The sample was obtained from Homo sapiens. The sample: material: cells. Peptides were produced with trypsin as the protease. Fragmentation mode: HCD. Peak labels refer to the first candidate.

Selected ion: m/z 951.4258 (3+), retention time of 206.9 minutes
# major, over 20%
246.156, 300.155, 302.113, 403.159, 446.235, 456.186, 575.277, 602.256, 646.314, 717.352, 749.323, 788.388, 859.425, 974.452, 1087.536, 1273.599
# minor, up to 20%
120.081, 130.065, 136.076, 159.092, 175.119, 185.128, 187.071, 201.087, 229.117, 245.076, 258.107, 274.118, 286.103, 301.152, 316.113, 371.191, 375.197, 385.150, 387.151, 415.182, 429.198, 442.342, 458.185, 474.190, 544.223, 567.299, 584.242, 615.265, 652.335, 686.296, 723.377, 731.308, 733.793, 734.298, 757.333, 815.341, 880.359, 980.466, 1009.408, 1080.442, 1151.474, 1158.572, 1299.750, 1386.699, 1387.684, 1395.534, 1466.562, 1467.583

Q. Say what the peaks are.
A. y1 +R (175.12) | y2 +A (246.16) | y3 +E (375.20) | y4 +A (446.24) | y5 +E (575.28) | y6 +A (646.31) | y7 +A (717.35) | y8 +A (788.39) | y9 +A (859.43) | y10 +D (974.45) | y11 +L (1087.54) | y12 +A (1158.57) | y13 +D (1273.60) | b2 +DW (302.11) | b3 +T (403.16) | b5 +AQ (602.26) | b6 +F (749.32) | b7 +M (880.36) | b8 +E (1009.41) | b9 +A (1080.44) | b10 +A (1151.47) | b3-H2O (385.15) | b4-H2O (456.19) | b5-H2O (584.24) | b6-H2O (731.31) | a2 (274.12) | int(AL) (185.13) | int(AD) (187.07) | int(EA) (201.09) | int(LD) (229.12) | int(DE) (245.08) | int(AAD) (258.11) | int(ALD) (300.16) | int(TAQ) (301.15) | int(ADE) (316.11) | int(ALDA) (371.19) | int(EAAD) (387.15) | int(DALD) (415.18) | int(DEAL) (429.20) | imm F (120.08) | imm W (159.09)

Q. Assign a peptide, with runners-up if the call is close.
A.
1) DWTAQFMEAADEALDALDAAAAEAEAR: near certain

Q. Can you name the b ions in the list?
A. b2, b3, b5, b6, b7, b8, b9 and b10.

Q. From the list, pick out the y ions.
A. y1, y2, y3, y4, y5, y6, y7, y8, y9, y10, y11, y12 and y13.

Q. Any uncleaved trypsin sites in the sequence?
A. It has none.

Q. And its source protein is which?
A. Melanoma-associated antigen D1 (MAGED1, Q9Y5V3), residues 661 to 687.